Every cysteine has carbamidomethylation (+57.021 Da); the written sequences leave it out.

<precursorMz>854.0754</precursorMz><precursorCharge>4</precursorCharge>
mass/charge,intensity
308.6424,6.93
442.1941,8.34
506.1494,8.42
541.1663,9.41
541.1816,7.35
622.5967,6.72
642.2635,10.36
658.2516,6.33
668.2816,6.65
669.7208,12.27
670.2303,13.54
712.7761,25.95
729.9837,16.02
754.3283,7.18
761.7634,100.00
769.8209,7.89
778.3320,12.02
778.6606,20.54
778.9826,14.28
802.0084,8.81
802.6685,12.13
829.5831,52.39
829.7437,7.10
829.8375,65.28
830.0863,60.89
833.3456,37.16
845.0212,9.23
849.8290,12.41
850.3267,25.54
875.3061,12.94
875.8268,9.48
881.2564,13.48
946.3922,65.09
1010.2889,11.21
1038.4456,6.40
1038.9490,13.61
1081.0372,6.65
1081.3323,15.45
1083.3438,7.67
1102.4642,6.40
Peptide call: RCPAPGDTQHSEEAEPEPSQEAES[Phospho]GS[Phospho]WER 0.90
Mods: phosphorylation on S24 and phosphorylation on S26; Chemical formula: C132H199N41O60P2S; Calculated monoisotopic mass: 3412.2977 Da; Error: -7.4 ppm; Protein match: Mucin-5AC (MUC5AC, P98088); Location: 5618-5646; Observed mass: 3412.272 Da
Fragment assignments: 308.64 is y5-H3PO4(2+), 442.19 is int. EPSQ, 541.17 is y8(2+), 668.28 is int. PEPSQE, 669.72 is y10(2+), 712.78 is y12-H3PO4(2+), 754.33 is b7, 761.76 is y12(2+), 778.33 is b21(3+), 778.66 is b21(3+) isotope, 802.01 is b22(3+), 829.58 is parent-H3PO4(4+), 829.84 is parent-H3PO4(4+) isotope, 830.09 is parent-H3PO4(4+) 2nd isotope, 833.35 is b15(2+), 845.02 is b23(3+), 849.83 is parent-NH3(4+), 881.26 is y6, 946.39 is b17(2+), 1010.29 is y7, 1038.45 is b19(2+), 1038.95 is b19(2+) isotope, 1081.33 is y8, 1102.46 is b20(2+)

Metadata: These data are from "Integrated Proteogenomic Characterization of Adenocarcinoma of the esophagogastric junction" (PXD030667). Sample species: Homo sapiens. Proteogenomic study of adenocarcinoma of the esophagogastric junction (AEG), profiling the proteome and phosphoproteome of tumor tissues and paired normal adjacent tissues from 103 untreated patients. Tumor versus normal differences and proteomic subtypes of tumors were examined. Digestion of the proteins employed trypsin. Spectra from autoflex.